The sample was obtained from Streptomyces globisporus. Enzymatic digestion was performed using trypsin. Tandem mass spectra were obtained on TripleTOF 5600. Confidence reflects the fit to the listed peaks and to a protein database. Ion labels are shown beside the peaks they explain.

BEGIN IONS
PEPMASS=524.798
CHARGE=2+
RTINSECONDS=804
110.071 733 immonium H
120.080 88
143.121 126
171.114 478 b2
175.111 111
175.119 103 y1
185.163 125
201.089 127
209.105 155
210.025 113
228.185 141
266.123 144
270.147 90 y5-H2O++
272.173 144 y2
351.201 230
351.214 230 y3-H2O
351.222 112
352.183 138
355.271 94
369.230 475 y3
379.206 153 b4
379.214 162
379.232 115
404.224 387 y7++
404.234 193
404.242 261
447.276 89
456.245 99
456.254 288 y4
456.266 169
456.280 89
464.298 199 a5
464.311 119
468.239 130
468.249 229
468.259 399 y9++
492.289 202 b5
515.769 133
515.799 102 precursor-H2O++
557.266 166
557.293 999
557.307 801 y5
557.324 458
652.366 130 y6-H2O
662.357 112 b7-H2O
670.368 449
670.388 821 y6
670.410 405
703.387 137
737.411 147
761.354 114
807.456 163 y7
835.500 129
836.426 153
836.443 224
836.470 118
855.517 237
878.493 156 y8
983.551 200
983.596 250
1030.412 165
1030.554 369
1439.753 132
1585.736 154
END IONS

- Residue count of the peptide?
  Peptide length = 10 residues.

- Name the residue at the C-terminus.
  Arginine (R)

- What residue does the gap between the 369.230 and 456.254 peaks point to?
  The gap amounts to 87.024; the matching residue is serine (S) at residue mass 87.032.

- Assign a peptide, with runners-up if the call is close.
  IGAHLTSPPR
Assignment confidence: firm, 99%
Could also be: nothing close

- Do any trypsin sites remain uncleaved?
  No missed cleavages.

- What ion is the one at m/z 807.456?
  The peak at m/z 807.456 comes from y7, that is, the last 7 residues (HLTSPPR), charge 1+.